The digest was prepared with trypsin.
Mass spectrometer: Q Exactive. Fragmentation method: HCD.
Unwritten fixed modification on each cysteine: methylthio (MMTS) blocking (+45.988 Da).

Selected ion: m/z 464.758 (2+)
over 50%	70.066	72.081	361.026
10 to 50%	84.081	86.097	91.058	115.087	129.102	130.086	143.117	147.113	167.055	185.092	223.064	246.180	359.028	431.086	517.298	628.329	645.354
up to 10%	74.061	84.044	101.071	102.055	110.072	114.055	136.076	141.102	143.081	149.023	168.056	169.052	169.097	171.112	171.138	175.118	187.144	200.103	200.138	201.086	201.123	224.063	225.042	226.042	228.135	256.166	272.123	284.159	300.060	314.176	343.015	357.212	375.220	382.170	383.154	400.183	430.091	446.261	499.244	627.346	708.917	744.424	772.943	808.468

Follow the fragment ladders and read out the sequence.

Precursor neutral mass is 927.501 Da (m/z 464.758, charge state 2+).

y series, reading in from the C-terminus, initial value water plus a proton (19.018):
y1 147.113: +128.095 = K
y2 246.180: +99.067 = V
y3 375.220: +129.040 = E
y4 446.261: +71.041 = A
y5 517.298: +71.037 = A
y6 645.354: +128.056 = Q
y7 744.424: +99.070 = V
From the end of the y ladder to the whole peptide (MH+): 184.08 = maybe P + S; order not shown

Start at 1.007 (a proton) and follow the b series from the N-terminus:
b1 114.055: +113.048 = A with the terminal +42.01
b2 185.092: +71.037 = A
b3 284.159: +99.067 = V

The peptide comes out as (ac)-AAVQAAEVK, calculated mass 927.503 Da.

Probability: 99%
Annotation:
y1: 147.113
y2: 246.180
y3: 375.220
y4: 446.261
y5: 517.298
y6: 645.354
y7: 744.424
b1: 114.055
b2: 185.092
b3: 284.159
y1-H2O: 129.102
y1-NH3: 130.086
y3-H2O: 357.212
y6-H2O: 627.346
y6-NH3: 628.329
y6-H2O++: 314.176
a3: 256.166
internal AAE: 272.123
internal QAAE: 400.183
immonium V: 72.081
immonium E-H2O: 84.044
immonium K-NH3: 84.081
immonium Q: 101.071
immonium E: 102.055